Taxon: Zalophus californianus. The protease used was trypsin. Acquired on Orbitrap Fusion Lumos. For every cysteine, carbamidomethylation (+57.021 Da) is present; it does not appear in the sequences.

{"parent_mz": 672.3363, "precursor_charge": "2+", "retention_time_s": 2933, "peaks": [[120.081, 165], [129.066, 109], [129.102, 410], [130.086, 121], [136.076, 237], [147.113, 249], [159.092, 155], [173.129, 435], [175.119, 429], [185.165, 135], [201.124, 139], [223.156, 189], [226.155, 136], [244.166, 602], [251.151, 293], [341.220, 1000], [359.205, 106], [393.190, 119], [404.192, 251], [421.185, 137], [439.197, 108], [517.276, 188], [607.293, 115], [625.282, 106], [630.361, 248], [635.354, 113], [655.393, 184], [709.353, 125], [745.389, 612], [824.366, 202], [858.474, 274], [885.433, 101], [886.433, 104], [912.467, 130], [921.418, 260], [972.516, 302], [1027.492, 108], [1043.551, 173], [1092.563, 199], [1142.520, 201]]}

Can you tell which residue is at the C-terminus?
Residue: arginine (R).

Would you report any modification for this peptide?
Yes - deamidation on N13.

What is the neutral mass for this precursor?
1342.658 Da, obtained as 2 × (m/z − 1.00728).

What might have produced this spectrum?
* GAGDANIDLIGGN[Deamidated]R (98%)

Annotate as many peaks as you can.
129.066 b2; 175.119 y1; 341.220 int(LIGG); 404.192 y4; 517.276 y5; 630.361 y6; 745.389 y7; 858.474 y8; 972.516 y9; 1043.551 y10

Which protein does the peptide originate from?
Monocarboxylate transporter 1 (SLC16A1, A0A6J2CUC3), residues 225 to 238.